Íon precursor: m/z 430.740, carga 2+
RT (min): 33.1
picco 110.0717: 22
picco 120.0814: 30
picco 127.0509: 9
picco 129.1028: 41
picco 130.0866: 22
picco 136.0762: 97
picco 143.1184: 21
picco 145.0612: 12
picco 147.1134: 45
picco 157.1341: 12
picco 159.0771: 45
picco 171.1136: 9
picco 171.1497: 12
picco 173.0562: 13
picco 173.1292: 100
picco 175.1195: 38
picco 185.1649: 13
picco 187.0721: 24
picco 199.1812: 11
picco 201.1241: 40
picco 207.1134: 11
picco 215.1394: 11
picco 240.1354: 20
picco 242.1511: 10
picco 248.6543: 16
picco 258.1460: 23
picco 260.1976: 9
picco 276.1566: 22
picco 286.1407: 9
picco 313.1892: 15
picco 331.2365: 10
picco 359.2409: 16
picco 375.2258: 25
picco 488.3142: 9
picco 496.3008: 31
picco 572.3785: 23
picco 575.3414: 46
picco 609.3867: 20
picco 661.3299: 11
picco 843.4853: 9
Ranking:
1) DGLSIVEK [secure, 99%]
Modifications: none | Molecular formula: C37H65N9O14 | Monoisotopic mass: 859.4651 Da | Intensity explained: 28% | Cleavages seen: 6 of 7 | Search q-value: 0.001 | Order not shown by the fragments: D1-G2
Interpreted peaks:
* 129.10 = y1-H2O
* 130.09 = y1-NH3
* 145.06 = a2
* 147.11 = y1
* 173.06 = b2
* 258.15 = a3
* 276.16 = y2
* 286.14 = b3
* 375.23 = y3
* 488.31 = y4
* 575.34 = y5
Probable co-eluting peptide: SIQDAYIHAIR (3+, m/z 429.57): y1 175.12, b2 201.12, y3 359.24, y4 496.30, y5 609.39, y7 843.49

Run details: Digestion of the proteins employed trypsin. Which fragmentation method? HCD.